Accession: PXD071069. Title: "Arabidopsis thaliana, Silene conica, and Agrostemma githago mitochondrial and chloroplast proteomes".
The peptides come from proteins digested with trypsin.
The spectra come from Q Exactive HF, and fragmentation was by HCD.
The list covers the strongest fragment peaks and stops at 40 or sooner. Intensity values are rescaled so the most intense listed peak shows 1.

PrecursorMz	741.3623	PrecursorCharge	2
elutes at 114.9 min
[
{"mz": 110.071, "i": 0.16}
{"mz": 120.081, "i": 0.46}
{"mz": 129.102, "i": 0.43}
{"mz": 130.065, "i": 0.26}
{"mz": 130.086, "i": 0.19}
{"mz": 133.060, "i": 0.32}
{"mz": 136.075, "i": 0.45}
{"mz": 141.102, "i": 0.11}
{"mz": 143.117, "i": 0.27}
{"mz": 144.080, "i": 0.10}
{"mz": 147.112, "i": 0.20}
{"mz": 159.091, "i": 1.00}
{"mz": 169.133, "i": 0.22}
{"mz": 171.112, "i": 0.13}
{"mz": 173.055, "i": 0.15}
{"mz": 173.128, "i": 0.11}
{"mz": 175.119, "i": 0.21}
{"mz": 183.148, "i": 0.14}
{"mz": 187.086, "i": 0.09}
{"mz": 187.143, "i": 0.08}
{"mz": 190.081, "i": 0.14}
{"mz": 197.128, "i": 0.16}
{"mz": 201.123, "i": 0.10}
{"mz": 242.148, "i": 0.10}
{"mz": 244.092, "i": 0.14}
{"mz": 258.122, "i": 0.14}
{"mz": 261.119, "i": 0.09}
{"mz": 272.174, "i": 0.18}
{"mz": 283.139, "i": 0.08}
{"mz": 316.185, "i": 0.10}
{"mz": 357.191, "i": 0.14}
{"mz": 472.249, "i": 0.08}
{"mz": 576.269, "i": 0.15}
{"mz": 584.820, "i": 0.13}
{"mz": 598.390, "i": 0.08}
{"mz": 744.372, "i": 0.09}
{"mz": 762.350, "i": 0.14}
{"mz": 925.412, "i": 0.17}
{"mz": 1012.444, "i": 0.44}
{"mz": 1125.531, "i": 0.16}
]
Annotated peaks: immonium Y (136.075); a2 (143.117); immonium W (159.091); b2 (171.112); IS-CO internal (173.128); y1 (175.119); IS internal (201.123); b3 (357.191); y5 (576.269); y6 (762.350); y7 (925.412); y8 (1012.444); y9 (1125.531)
Candidates, best first:
1. GIWISYWSQADR (near certain)
Modified residues: none | Formula: C69H96N18O19 | Theoretical neutral mass: 1480.7099 Da | Mass error: +0.1 ppm | Intensity explained: 44% | Bond coverage: 7 of 11 | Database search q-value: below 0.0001 | Neutral mass: 1480.710 Da | Order taken from the database: G1-I2, S8-D11